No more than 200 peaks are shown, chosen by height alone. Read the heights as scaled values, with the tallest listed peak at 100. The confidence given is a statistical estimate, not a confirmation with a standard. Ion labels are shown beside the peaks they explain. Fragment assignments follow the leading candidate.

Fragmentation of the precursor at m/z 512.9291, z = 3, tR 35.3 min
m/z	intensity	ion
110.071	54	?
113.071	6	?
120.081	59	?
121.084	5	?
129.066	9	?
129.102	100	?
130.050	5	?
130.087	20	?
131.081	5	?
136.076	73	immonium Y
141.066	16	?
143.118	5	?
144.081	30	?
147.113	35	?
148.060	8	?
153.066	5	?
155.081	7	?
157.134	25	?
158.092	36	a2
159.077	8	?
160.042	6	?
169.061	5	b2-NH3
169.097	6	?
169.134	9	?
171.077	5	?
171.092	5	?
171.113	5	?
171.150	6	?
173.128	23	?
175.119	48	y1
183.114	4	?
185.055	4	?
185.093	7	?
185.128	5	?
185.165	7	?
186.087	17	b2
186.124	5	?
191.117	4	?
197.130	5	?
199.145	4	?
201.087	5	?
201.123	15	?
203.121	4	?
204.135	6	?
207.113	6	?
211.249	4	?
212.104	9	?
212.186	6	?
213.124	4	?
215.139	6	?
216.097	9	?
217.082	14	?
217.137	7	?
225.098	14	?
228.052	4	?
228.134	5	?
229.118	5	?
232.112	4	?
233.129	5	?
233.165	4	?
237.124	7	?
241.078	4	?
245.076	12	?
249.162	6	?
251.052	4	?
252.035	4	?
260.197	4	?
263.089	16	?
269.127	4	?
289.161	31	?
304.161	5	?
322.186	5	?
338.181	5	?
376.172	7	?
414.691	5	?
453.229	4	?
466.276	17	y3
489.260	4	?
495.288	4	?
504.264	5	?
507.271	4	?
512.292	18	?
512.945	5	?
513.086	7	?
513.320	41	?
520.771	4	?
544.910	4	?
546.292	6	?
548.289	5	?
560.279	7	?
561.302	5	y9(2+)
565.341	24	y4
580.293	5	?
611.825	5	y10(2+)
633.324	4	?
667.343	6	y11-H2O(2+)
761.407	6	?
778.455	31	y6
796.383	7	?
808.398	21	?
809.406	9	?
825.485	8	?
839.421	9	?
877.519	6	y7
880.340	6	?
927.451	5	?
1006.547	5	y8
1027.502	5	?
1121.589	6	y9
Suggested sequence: NAETDEVNVVYKR
Posterior probability: 99%
Modified residues: none
Elemental formula: C65H105N19O24
Bonds covered: 9 of 12

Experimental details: Protease: trypsin. Acquisition was done on Q Exactive HF.